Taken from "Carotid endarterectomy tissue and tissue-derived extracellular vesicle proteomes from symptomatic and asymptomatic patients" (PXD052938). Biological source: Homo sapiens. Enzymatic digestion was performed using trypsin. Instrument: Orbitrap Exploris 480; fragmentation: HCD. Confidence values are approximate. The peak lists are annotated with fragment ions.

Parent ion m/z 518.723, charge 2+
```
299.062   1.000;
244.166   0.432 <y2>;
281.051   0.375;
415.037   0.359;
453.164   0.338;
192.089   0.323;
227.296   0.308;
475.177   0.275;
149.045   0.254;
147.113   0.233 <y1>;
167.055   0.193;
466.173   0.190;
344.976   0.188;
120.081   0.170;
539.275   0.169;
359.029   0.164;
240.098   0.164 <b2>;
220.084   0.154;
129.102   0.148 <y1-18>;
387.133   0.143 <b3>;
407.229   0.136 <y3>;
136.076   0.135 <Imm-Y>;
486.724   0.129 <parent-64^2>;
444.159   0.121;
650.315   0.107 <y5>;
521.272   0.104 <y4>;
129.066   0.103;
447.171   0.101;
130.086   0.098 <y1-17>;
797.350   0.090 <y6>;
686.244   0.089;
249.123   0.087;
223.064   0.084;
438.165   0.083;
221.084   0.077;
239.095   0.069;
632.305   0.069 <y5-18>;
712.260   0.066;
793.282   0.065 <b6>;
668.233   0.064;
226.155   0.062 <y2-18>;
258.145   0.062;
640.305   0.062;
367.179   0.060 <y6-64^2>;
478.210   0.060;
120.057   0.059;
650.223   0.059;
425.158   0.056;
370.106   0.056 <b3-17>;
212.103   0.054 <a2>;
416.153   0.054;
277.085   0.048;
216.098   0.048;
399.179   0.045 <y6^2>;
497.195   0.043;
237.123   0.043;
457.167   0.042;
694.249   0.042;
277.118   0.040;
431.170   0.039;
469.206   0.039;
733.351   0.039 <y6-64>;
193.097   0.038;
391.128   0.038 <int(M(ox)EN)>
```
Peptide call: (pyro)-QQM(ox)ENYPK
How sure: 0.99
Formula: C44H65N11O16S | Theoretical neutral mass: 1035.4331 Da | Backbone bonds with an ion: 6 of 7 | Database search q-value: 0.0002 | Neutral mass: 1035.431 Da